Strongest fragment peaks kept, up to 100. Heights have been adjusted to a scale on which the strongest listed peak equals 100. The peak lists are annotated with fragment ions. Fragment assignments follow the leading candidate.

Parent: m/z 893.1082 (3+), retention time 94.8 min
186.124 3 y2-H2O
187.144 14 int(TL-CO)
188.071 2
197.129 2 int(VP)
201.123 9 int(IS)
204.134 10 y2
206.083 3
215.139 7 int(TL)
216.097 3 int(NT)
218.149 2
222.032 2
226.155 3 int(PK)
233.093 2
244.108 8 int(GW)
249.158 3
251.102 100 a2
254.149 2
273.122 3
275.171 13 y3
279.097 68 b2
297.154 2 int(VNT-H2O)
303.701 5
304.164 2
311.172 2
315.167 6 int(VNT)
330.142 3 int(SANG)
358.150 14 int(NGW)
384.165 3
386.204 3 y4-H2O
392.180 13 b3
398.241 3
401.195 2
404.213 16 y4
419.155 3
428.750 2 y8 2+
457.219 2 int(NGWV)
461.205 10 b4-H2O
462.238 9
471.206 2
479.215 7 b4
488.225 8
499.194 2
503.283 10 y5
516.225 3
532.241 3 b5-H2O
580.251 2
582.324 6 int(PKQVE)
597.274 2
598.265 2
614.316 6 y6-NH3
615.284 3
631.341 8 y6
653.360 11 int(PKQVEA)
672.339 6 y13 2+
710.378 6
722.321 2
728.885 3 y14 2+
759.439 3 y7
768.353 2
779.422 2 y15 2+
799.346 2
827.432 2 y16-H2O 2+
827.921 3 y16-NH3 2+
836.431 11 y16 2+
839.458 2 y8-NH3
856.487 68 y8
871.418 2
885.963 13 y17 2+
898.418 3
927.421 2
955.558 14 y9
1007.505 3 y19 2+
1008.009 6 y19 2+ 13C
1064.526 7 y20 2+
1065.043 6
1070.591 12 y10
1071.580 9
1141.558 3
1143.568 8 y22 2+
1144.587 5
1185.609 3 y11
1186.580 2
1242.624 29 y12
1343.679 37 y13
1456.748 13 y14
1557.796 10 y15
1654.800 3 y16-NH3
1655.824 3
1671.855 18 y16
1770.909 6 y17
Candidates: {"DYISANGWVNTLTGDDVPKQVEAGK": "99%"}
Modifications: none | Chemical formula: C117H181N31O41 | Share of listed intensity explained: 84% | Source protein: D-3-phosphoglycerate dehydrogenase (IGS65_000500, A0AAX1K2S6) | Position in protein: 102-126 | Neutral mass: 2676.303 Da | Order not fixed by the main ion series: D1-Y2, G7-W8, G24-K25

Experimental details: The sample was sourced from Streptococcus mutans serotype C. Peptides were generated by digestion with trypsin. Data were collected on Q Exactive HF.